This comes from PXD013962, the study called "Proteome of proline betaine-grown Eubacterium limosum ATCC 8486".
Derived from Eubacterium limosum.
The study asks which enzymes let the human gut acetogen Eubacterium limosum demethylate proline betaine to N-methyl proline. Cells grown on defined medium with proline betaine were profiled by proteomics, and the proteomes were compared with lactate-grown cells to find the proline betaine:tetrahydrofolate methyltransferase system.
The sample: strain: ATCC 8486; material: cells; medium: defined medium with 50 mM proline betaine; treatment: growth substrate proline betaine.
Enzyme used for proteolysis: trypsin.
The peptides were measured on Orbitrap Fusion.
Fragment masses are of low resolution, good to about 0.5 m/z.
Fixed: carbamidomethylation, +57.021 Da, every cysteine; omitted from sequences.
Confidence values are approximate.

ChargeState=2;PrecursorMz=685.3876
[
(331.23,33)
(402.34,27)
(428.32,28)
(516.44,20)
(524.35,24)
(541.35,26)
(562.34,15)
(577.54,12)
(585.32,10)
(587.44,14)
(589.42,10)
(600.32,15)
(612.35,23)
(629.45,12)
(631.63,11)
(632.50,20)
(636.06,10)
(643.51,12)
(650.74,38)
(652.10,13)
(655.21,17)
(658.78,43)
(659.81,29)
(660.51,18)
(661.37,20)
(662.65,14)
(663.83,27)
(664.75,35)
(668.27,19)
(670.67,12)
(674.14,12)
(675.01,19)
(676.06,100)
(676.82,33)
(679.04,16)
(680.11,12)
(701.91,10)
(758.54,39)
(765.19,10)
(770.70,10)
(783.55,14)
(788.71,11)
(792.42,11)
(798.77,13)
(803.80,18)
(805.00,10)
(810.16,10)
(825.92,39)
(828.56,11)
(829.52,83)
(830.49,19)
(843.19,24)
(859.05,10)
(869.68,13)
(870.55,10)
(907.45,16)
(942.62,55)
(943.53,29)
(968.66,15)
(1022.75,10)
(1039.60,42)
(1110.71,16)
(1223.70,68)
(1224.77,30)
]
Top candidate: AENIIAENIAAIK
Certainty: 0.99
Modifications: none
Formula: C60H104N16O20
Error: -0.5 ppm
Share of listed intensity explained: 46%
Backbone bonds with an ion: 8 of 12
Protein match: Pyridoxal phosphate homeostasis protein (B2M23_09955, A0AAC9QUB6)
Location: 2-14
Precursor neutral mass: 1368.761 Da
Order not shown by the fragments: A1-I4, N8-I9
Assignments:
[
(331.23,33) y3
(402.34,27) y4
(428.32,28) b4
(516.44,20) ?
(524.35,24) b5-NH3
(541.35,26) b5
(562.34,15) ?
(577.54,12) ?
(585.32,10) ?
(587.44,14) ?
(589.42,10) ?
(600.32,15) ?
(612.35,23) b6
(629.45,12) y6
(631.63,11) ?
(632.50,20) ?
(636.06,10) ?
(643.51,12) ?
(650.74,38) ?
(652.10,13) ?
(655.21,17) ?
(658.78,43) ?
(659.81,29) ?
(660.51,18) ?
(661.37,20) ?
(662.65,14) ?
(663.83,27) ?
(664.75,35) ?
(668.27,19) ?
(670.67,12) ?
(674.14,12) ?
(675.01,19) ?
(676.06,100) p-H2O++
(676.82,33) ?
(679.04,16) ?
(680.11,12) ?
(701.91,10) ?
(758.54,39) y7
(765.19,10) ?
(770.70,10) ?
(783.55,14) ?
(788.71,11) ?
(792.42,11) ?
(798.77,13) ?
(803.80,18) ?
(805.00,10) ?
(810.16,10) ?
(825.92,39) ?
(828.56,11) ?
(829.52,83) y8
(830.49,19) y8 isotope
(843.19,24) ?
(859.05,10) ?
(869.68,13) ?
(870.55,10) ?
(907.45,16) ?
(942.62,55) y9
(943.53,29) y9 isotope
(968.66,15) b9
(1022.75,10) ?
(1039.60,42) b10
(1110.71,16) b11
(1223.70,68) b12
(1224.77,30) b12 isotope
]